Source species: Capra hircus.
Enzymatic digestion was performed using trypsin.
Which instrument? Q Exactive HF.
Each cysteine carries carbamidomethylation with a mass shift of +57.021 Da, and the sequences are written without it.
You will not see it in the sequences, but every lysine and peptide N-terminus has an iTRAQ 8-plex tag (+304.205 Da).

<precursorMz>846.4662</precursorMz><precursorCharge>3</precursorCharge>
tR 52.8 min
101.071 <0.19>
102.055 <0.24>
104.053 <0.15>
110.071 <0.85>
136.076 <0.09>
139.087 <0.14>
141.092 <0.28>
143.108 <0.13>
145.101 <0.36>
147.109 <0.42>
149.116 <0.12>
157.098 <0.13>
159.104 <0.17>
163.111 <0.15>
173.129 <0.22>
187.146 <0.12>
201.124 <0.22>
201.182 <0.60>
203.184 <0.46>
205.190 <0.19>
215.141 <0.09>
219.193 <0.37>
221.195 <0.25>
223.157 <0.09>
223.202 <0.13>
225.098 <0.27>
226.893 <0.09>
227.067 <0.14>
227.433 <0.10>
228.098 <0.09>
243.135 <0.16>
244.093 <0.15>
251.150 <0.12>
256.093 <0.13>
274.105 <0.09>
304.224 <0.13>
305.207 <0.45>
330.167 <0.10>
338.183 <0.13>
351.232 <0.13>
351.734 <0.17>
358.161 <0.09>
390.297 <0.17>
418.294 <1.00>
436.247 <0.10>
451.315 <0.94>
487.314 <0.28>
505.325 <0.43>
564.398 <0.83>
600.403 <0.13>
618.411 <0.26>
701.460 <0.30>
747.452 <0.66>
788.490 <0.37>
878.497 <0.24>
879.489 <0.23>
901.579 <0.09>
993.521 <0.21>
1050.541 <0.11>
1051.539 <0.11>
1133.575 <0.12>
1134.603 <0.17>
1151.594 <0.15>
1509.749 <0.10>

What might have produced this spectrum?
- ISIEMN[Deamidated]GTLEDQLSHLK [98%]

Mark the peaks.
451.315: y1
564.398: y2
701.460: y3
351.232: y3²⁺
788.490: y4
901.579: y5
418.294: b1
505.325: b2
618.411: b3
747.452: b4
878.497: b5
993.521: b6
1050.541: b7
1151.594: b8
1051.539: y16-H2O²⁺
487.314: b2-H2O
600.403: b3-H2O
1133.575: b8-H2O
390.297: a1
173.129: internal SI-CO
201.124: internal SI
225.098: internal SH
243.135: internal IE
244.093: internal DQ
251.150: internal HL
256.093: internal N[Deamidated]GT-H2O
274.105: internal N[Deamidated]GT
330.167: internal SIE
338.183: internal LSH
358.161: internal LED
101.071: Q immonium
102.055: E immonium
104.053: M immonium
110.071: H immonium

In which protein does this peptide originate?
Actinin alpha 4 (A0A8C2RD35), residues 635 to 651; the same sequence is also encoded elsewhere (other genes: 3).

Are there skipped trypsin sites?
No site was missed.